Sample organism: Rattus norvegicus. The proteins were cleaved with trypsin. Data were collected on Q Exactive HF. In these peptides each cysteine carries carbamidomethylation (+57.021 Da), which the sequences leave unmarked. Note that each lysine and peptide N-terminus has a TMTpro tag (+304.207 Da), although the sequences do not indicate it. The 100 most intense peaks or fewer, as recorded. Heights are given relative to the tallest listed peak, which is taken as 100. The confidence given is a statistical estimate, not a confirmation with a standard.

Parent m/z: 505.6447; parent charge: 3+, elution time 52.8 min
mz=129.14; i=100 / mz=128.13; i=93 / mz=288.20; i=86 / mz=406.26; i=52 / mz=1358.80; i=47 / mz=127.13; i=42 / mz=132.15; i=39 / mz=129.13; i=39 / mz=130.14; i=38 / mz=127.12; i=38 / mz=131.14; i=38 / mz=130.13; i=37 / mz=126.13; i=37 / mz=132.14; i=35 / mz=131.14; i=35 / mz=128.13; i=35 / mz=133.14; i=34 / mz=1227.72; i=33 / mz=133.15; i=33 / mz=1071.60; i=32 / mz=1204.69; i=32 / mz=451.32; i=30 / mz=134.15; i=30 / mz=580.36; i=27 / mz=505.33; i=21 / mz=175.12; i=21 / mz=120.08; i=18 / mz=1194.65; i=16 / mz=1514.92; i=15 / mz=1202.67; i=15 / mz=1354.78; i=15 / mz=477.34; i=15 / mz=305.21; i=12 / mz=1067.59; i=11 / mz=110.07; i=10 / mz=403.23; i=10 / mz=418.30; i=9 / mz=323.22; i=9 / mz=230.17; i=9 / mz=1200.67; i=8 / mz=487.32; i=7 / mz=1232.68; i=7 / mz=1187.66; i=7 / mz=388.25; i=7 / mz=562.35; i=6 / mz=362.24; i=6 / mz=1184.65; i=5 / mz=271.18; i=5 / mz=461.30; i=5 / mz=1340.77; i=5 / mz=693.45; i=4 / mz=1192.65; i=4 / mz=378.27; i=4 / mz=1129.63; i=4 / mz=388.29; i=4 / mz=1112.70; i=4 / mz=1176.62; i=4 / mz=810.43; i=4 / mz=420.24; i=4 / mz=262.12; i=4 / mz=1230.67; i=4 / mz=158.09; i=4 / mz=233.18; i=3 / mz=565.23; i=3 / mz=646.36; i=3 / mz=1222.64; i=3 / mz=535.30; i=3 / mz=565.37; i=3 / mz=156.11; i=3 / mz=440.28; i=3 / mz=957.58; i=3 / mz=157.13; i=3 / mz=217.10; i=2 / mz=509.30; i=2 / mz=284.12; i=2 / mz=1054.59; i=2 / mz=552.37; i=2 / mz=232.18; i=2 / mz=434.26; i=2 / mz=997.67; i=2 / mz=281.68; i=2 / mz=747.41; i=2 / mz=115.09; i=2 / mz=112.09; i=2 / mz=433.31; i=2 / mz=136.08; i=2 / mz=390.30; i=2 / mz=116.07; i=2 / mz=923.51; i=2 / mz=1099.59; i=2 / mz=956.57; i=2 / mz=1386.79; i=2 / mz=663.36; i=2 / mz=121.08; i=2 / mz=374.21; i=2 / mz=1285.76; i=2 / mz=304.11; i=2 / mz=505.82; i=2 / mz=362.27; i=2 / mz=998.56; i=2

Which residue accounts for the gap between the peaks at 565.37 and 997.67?
The match is lysine (K) with a TMTpro tag: gap 432.30, residue mass 432.30.

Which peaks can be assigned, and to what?
immonium R-NH3: 112.09
immonium F: 120.08
immonium F 13C: 121.08
reporter ion: 126.13
reporter ion: 127.12
reporter ion: 127.13
reporter ion: 128.13
reporter ion: 128.13
reporter ion: 129.13
reporter ion: 129.14
reporter ion: 130.13
reporter ion: 130.14
reporter ion: 131.14
reporter ion: 131.14
reporter ion: 132.14
reporter ion: 132.15
reporter ion: 133.14
reporter ion: 133.15
reporter ion: 134.15
y1-NH3: 158.09
y1: 175.12
y2-NH3: 271.18
y2: 288.20
tag ion: 305.21
a1: 390.30
y3: 403.23
b1: 418.30
b2: 565.37
int. KDD: 663.36
int. FKDD: 810.43
b3: 997.67
b4: 1112.70
b5: 1227.72
parent: 1514.92

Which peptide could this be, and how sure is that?
1. LFKDDIR (0.98)

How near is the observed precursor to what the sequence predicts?
+0.6 ppm, based on a calculated m/z of 505.6444.

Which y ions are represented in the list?
y1, y2 and y3.

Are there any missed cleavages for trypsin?
1 skipped, after K3.

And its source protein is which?
SUMO-activating enzyme subunit 2 (Uba2, B1WC32), residues 258 to 264.